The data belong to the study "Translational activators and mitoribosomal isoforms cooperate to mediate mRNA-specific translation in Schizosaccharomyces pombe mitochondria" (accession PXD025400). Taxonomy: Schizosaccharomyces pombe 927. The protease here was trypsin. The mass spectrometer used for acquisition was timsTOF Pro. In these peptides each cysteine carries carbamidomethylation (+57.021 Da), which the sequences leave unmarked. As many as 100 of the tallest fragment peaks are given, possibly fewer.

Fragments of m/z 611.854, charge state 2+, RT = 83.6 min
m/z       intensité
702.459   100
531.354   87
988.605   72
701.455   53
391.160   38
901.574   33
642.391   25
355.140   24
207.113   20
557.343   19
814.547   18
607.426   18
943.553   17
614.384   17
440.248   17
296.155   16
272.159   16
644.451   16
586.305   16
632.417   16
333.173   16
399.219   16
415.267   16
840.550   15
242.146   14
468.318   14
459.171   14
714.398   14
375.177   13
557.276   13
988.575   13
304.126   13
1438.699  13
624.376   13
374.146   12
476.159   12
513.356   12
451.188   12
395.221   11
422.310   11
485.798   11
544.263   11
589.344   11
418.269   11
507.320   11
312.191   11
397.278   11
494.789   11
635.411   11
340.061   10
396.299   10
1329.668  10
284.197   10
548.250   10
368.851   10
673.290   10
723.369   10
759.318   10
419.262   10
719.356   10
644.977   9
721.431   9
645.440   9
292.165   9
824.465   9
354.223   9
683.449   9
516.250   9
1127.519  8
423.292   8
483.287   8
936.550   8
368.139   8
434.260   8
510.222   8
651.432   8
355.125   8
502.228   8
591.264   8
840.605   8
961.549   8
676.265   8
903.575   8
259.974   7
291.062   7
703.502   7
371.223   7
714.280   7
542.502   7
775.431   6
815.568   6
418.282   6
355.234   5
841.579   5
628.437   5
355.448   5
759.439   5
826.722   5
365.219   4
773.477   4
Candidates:
  SFSSLGILALSK (confidence 99%)
Formula: C56H95N13O17
Monoisotopic mass: 1221.6969 Da
Share of listed intensity explained: 28%
Backbone bonds with an ion: 6 of 11
Protein match: Uncharacterized protein C23A1.02c (SPAC23A1.02c, O42841)
Position in protein: 226-237
Protein's organism: Schizosaccharomyces pombe
Order taken from the database: S1-F2, G6-I7, A9-K12
Marked peaks: 531.35 = y5, 988.61 = y10, 701.46 = y7, 391.16 = b4-H2O, 901.57 = y9, 207.11 = a2, 814.55 = y8, 272.16 = internal ALS, 304.13 = b3-H2O, 485.80 = y10-H2O^2, 418.27 = y4, 284.20 = internal LGI, 683.45 = y7-H2O, 355.23 = internal GILA